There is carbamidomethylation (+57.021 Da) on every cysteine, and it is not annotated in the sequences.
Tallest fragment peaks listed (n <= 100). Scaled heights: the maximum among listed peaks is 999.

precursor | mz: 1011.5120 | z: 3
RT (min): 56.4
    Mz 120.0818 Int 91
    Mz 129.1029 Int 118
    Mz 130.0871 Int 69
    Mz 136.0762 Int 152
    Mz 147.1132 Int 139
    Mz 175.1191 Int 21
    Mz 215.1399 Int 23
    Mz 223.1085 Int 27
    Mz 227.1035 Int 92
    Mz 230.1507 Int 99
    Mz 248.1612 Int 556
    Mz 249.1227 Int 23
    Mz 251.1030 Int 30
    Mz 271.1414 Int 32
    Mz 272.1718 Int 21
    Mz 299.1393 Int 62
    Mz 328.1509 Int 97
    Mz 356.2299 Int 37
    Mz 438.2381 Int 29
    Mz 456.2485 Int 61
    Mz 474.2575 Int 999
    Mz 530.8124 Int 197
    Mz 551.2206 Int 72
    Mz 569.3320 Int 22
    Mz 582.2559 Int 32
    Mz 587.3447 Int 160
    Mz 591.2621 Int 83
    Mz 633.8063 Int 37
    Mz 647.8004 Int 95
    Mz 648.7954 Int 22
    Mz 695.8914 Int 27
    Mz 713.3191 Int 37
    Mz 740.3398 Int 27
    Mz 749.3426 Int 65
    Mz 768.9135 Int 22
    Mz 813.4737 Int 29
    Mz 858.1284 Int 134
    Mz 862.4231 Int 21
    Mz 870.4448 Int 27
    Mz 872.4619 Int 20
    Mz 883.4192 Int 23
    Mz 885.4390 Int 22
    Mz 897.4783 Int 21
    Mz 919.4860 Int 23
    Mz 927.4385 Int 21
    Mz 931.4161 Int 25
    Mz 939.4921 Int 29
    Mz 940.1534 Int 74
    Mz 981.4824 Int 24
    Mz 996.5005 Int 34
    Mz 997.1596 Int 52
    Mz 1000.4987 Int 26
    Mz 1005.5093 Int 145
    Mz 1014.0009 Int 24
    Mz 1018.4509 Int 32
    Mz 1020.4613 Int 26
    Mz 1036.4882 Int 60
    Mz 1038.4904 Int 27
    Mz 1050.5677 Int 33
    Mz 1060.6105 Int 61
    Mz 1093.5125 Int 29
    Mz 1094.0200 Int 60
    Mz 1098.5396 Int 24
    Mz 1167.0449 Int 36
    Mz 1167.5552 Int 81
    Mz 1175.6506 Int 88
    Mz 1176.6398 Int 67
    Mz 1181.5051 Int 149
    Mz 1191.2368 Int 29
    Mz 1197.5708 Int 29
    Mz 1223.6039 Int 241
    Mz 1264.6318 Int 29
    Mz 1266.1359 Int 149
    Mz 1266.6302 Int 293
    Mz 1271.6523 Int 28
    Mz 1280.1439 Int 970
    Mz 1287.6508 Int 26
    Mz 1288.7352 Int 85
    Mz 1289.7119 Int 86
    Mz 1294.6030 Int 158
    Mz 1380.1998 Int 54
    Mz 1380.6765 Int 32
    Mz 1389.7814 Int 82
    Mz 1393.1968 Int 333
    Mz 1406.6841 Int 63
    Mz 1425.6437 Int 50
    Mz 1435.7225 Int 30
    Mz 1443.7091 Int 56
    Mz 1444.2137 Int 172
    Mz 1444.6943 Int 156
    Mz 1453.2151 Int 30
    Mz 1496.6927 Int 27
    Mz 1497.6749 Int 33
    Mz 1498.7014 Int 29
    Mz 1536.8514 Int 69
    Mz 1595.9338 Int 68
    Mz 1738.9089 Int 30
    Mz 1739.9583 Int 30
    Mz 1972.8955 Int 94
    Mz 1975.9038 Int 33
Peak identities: y4 474.2575, b23²⁺ 1280.1439, y2 248.1612, b25²⁺ 1393.1968, b22²⁺ 1223.6039, y9²⁺ 530.8124, b26²⁺ M+1 1444.2137, y5 587.3447, b12 1294.6030, immonium Y 136.0762, b11 1181.5051, precursor-H2O³⁺ 1005.5093, y1 147.1132, y1-H2O 129.1029, y2-H2O 230.1507, int PET 328.1509, b12²⁺ 647.8004, b18 1972.8955, int PE 227.1035, immonium F 120.0818, y10 1175.6506, y11 1288.7352, b11²⁺ 591.2621, y12 1389.7814, b21²⁺ M+1 1167.5552, y13 1536.8514, y1-NH3 130.0871, y9 1060.6105, y4-H2O 456.2485, b20²⁺ M+1 1094.0200, b26²⁺ 1443.7091, b13 1425.6437, b13²⁺ 713.3191, b21²⁺ 1167.0449, b11-H2O²⁺ 582.2559, b10 1018.4509, y15 1738.9089, int SY 251.1030, b20²⁺ 1093.5125, y25³⁺ 939.4921, b14 1496.6927, int SY-CO 223.1085, b9 931.4161, int TL 215.1399, int FT 249.1227, y13²⁺ 768.9135, y5-H2O 569.3320
ID: SEEDSGRVASYIMAFTLDGRFLLPETK, 99%
Modified residues: none
Formula: C134H210N34O44S
Monoisotopic mass: 3031.4961 Da
Mass error: +6.0 ppm
Explained intensity: 72%
Source protein: Soluble calcium-activated nucleotidase 1 (CANT1, Q8WVQ1)
Location: 363-389
Protein's organism: Homo sapiens
Measured neutral mass: 3031.514 Da
Order not shown by the fragments: S1-E2, E3-A9, G19-R20, P24-E25

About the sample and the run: Source species: Homo sapiens. Cleaved with trypsin. Fragmentation mode: HCD.